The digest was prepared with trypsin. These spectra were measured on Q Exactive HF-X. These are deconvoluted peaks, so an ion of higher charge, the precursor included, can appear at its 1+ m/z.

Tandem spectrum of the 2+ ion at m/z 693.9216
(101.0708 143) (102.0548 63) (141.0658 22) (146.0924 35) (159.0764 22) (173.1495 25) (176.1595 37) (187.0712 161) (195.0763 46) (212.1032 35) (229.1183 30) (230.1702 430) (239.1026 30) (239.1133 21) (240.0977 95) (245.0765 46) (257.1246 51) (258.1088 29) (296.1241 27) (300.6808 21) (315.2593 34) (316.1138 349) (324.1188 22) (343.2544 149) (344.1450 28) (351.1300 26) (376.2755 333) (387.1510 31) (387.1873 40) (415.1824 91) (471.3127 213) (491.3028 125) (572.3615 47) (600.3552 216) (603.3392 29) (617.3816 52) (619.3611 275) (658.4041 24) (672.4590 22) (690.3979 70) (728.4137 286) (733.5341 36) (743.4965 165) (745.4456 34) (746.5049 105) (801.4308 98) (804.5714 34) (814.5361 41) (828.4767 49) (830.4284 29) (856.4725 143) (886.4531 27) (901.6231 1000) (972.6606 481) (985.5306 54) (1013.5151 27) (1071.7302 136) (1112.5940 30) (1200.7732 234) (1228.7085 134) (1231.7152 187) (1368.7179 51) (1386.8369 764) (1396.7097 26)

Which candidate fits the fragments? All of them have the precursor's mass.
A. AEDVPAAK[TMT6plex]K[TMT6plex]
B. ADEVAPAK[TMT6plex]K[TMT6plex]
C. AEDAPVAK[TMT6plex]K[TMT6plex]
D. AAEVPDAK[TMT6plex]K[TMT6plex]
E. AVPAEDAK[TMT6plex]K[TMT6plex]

Result: B, ADEVAPAK[TMT6plex]K[TMT6plex]. The b and y ion matches total 8 for A, 11 for B, 7 for C, 4 for D and 4 for E.

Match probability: 99%
Peak labels:
- imm. E, 102.0548
- a(2), 159.0764
- b(2), 187.0712
- tag ion, 230.1702
- b(3), 316.1138
- internal DEV, 344.1450
- y(1), 376.2755
- a(4), 387.1873
- b(4), 415.1824
- y(8)++, 658.4041
- y(2), 733.5341
- y(3), 804.5714
- y(4), 901.6231
- y(5), 972.6606
- y(6), 1071.7302
- y(7), 1200.7732
- p, 1386.8369